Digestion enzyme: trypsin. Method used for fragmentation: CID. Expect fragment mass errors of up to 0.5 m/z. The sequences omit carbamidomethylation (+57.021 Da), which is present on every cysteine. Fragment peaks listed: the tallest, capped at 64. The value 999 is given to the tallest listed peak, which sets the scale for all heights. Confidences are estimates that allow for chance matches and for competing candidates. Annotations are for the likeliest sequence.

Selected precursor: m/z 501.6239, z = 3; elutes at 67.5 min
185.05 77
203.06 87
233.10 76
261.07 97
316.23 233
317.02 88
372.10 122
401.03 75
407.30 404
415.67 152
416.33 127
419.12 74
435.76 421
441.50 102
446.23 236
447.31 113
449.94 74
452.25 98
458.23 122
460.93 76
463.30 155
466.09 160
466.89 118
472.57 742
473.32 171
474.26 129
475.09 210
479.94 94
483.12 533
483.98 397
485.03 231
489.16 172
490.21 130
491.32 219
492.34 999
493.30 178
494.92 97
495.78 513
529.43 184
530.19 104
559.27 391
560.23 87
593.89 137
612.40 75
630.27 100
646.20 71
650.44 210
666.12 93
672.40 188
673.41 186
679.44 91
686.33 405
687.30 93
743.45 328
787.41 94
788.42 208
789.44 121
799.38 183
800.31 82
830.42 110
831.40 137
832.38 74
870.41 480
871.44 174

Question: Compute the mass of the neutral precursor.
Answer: 1501.850 Da, found by subtracting 1.00728 from the m/z and multiplying the difference by 3.

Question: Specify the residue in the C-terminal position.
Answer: Lysine [K].

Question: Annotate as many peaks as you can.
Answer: y8 2+ at 415.67 | y4 at 446.23 | b4 or y9-H2O 2+ at 463.30 | y9 2+ or b9 2+ at 472.57 | precursor-H2O 3+ at 495.78 | b10 2+ at 529.43 | y5 at 559.27 | b11 2+ at 593.89 | b12 2+ at 650.44 | y6 at 672.40 | y7 at 743.45 | y8 at 830.42 | b8 at 831.40 | b8 isotope at 832.38

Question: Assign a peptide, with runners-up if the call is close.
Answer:
1) HVEPPLSALLELGK (prob. 0.99)

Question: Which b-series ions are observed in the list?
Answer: b8, b10, b11 and b12.

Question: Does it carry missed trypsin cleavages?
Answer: It has none.

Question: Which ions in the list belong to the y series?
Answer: y4, y5, y6, y7 and y8.